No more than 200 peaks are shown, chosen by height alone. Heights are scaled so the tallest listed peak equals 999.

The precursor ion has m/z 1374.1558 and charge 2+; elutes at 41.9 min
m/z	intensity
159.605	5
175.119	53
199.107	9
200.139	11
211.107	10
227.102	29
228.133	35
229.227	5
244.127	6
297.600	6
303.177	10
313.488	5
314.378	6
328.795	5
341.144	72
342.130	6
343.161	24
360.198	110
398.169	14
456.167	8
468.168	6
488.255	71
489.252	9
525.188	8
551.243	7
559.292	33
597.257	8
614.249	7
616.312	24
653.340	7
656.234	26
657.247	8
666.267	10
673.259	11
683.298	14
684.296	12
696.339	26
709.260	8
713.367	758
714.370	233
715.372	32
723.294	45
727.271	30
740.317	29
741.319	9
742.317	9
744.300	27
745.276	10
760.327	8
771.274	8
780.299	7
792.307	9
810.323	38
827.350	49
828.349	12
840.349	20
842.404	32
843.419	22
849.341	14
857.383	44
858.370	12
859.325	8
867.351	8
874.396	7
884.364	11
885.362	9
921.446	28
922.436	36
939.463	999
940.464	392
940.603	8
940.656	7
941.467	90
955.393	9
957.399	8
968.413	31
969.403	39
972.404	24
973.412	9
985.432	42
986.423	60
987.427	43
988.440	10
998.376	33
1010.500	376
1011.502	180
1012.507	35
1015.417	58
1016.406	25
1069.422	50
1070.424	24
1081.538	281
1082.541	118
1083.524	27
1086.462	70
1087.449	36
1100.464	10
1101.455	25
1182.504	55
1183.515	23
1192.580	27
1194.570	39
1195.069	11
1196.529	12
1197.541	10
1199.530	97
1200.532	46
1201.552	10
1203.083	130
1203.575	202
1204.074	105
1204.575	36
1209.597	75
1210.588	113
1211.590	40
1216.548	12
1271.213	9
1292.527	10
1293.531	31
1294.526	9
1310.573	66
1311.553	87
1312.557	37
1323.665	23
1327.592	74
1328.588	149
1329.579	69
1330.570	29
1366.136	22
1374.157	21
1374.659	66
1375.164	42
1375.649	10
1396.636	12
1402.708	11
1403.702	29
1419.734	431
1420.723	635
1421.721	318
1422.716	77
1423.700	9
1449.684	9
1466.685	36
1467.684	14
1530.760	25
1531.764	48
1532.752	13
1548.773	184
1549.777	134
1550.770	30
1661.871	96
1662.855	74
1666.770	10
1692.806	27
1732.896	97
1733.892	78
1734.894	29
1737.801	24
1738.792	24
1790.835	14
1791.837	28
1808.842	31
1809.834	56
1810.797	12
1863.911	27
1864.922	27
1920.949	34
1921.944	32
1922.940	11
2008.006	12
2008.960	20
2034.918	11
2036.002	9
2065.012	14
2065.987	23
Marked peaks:
y1 +R	175.119
y2 +Q	303.177
y3 +G	360.198
y4 +Q	488.255
y5 +A	559.292
y6 +G	616.312
y7 +P	713.367
y8 +E	842.404
y9 +P	939.463
y10 +A	1010.500
y11 +A	1081.538
y12 +Q(+0.98)	1210.588
y13 +L	1323.665
y14 +P	1420.723
y15 +Q	1548.773
y16 +L	1661.871
y17 +A	1732.896
y18 +M	1863.911
y19 +G	1920.949
y20 +S	2008.006
y21 +G	2065.012
y24^2 +PEN	1203.083
b2 +NL	228.133
b3 +D	343.161
b6 +PEN	683.298
b7 +G	740.317
b8 +S	827.350
b9 +G	884.364
b10 +M	1015.417
b11 +A	1086.462
b12 +L	1199.530
b13 +Q	1327.592
b16 +PLQ(+0.98)	1666.770
b17 +A	1737.801
b18 +A	1808.842
b20 +PE	2034.918
y7-NH3	696.339
y9-H2O	921.446
y9-NH3	922.436
y12-H2O	1192.580
y13-H2O^2	653.340
y14-H2O	1402.708
y14-NH3	1403.702
y15-H2O	1530.760
y15-NH3	1531.764
y24-NH3^2	1194.570
b2-NH3	211.107
b5-H2O	551.243
b6-NH3	666.267
b7-NH3	723.294
b8-NH3	810.323
b9-NH3	867.351
b10-NH3	998.376
b11-NH3	1069.422
b12-NH3	1182.504
b13-NH3	1310.573
b18-H2O	1790.835
b18-NH3	1791.837
a2	200.139
prec^2	1374.157
internal PE-CO	199.107
internal PE	227.102
internal PEN	341.144
internal DPE	342.130
internal PENG	398.169
b6 M+1	684.296
y7 M+1	714.370
y7 M+2	715.372
b7 M+1	741.319
b8 M+1	828.349
b9 M+1	885.362
y9 M+1	940.464
y9 M+2	941.467
y10 M+1	1011.502
y10 M+2	1012.507
b11-NH3 M+1	1070.424
y11 M+1	1082.541
b12-NH3 M+1	1183.515
y24-NH3^2 M+1	1195.069
b12 M+1	1200.532
y24^2 M+1	1203.575
y24^2 M+2	1204.074
y24^2 M+3	1204.575
y12 M+1	1211.590
prec^2 M+1	1374.659
prec^2 M+2	1375.164
y14 M+1	1421.721
y14 M+2	1422.716
y15 M+1	1549.777
y15 M+2	1550.770
y17 M+1	1733.892
y17 M+2	1734.894
b17 M+1	1738.792
b18 M+1	1809.834
y18 M+1	1864.922
y19 M+1	1921.944
y19 M+2	1922.940
ID: NLDPENGSGMALQPLQ(+0.98)AAPEPGAQGQR - 85%; alternatively NLDPENGSGMALQ(+0.98)PLQAAPEPGAQGQR - 15%
Localization is not certain.
Modifications: deamidation on Q16 | Molecular formula: C114H183N35O42S | Theoretical neutral mass: 2746.2981 Da | Precursor error: -0.4 ppm | Matched intensity: 80% | Bond coverage: 23 of 26 | Protein: Zinc transporter ZIP5 (SLC39A5, Q6ZMH5) | Organism: Homo sapiens | Observed mass: 2746.297 Da | Order not fixed by the main ion series: N1-L2, P4-N6

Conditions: The origin of the sample is Homo sapiens. Protease for the digest: trypsin. Note that fragmentation was by HCD.